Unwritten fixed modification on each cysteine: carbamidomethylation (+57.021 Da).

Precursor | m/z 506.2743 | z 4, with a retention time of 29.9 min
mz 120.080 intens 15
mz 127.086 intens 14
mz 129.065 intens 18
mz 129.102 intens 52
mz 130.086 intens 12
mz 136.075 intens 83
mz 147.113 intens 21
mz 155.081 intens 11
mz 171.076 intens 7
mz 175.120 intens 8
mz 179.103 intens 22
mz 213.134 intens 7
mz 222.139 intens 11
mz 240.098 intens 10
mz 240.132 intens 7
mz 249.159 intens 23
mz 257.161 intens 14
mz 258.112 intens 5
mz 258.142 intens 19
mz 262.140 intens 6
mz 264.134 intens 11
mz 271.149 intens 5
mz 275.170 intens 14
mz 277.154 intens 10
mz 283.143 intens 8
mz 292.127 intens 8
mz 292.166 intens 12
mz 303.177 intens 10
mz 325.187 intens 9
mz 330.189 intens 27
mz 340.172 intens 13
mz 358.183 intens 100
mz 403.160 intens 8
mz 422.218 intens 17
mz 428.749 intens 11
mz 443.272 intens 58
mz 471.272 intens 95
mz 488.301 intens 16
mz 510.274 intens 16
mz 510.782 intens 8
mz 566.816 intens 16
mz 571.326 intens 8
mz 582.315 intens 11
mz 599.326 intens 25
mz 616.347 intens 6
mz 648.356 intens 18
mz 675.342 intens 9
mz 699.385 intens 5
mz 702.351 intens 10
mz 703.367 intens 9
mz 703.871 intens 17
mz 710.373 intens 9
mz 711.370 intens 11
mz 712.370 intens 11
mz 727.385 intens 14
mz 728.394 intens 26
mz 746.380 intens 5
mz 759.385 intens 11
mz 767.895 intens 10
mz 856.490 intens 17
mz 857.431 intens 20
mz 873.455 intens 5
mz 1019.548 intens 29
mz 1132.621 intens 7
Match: RGGSIQQYIYKQEPVQK (near certain, 99%)
Elemental formula: C90H144N26O27; Matched intensity: 76%; Backbone bonds with an ion: 11 of 16; Protein match: Proteoglycan 4 (PRG4, Q92954); Position in protein: 1264-1280; Residues whose order the peaks leave open: R1-G3, Q12-V15
Peak assignments:
mz,ion
147.113,y(1)
275.170,y(2)
728.394,y(6)
856.490,y(7)
428.749,y(7)^2
1019.548,y(8)
510.274,y(8)^2
1132.621,y(9)
566.816,y(9)^2
648.356,y(10)^2
712.370,y(11)^2
271.149,b(3)
358.183,b(4)
471.272,b(5)
599.326,b(6)
727.385,b(7)
129.102,y(1)-H2O
130.086,y(1)-NH3
257.161,y(2)-H2O
258.142,y(2)-NH3
582.315,y(5)-H2O
710.373,y(6)-H2O
711.370,y(6)-NH3
703.871,y(11)-NH3^2
340.172,b(4)-H2O
703.367,b(12)-NH3^2
767.895,b(13)-NH3^2
330.189,a(4)
443.272,a(5)
571.326,a(6)
699.385,a(7)
249.159,int(YI-CO)
264.134,int(QY-CO)
277.154,int(YI)
292.127,int(QY)
292.166,int(YK)
325.187,int(PVQ)
136.075,imm Y

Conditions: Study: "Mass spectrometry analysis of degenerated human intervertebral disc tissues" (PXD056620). The sample was obtained from Homo sapiens. Conditions of this sample: material: intervertebral disc; clinical group: degenerative disc disease. The peptides come from proteins digested with trypsin. Measured on Q Exactive HF (HCD).